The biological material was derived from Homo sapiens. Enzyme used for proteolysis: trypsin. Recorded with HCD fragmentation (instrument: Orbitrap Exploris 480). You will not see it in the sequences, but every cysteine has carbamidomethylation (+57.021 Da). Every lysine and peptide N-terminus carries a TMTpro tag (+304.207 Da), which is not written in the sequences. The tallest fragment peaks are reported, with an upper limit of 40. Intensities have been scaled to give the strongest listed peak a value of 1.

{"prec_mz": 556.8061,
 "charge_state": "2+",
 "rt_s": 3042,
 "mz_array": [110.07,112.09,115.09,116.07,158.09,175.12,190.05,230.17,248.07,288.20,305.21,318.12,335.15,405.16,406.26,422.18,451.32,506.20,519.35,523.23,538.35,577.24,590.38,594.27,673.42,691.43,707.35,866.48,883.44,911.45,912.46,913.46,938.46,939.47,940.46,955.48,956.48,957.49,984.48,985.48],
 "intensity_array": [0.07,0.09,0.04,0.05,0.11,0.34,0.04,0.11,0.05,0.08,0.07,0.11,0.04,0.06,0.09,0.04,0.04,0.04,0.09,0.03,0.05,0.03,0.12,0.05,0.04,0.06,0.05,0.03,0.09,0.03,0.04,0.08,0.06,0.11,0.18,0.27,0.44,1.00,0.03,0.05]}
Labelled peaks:
mz,ion
175.12,y1
335.15,y2
422.18,y3
523.23,y4
594.27,y5
707.35,y6
406.26,b1
519.35,b2
590.38,b3
691.43,b4
158.09,y1-NH3
318.12,y2-NH3
405.16,y3-NH3
506.20,y4-NH3
577.24,y5-NH3
673.42,b4-H2O
112.09,imm. R-NH3
305.21,tag ion
Call: TLATSCR, probability 99%
Error: -0.3 ppm; Protein: Phosphatidylinositol 3,4,5-trisphosphate 5-phosphatase 2 (INPPL1, O15357); Position in protein: 210-216; Neutral mass: 1111.598 Da